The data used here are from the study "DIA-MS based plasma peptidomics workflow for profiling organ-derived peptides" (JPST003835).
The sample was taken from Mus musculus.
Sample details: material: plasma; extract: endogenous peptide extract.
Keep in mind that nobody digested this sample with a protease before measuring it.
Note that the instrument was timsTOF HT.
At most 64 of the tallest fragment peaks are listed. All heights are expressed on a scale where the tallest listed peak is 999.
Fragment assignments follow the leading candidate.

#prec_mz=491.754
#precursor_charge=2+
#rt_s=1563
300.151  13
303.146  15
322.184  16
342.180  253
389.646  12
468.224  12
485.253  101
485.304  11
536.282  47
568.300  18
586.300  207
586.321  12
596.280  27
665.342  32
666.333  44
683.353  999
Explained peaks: y3 (485.25), y4 (586.30), y5 (683.35), y5 2+ (342.18), y3-NH3 (468.22), y5-H2O (665.34), y5-NH3 (666.33)
Assignment: EGIPTYRF - high, 99%
Modifications: none | Formula: C46H67N11O13 | Calculated mass: 981.4920 Da | Backbone bonds with an ion: 3 of 7 | Source protein: Scavenger receptor class B member 1 (Scarb1, Q61009) | Species: Mus musculus | Precursor neutral mass: 981.493 Da | Residues whose order the peaks leave open: E1-I3, Y6-F8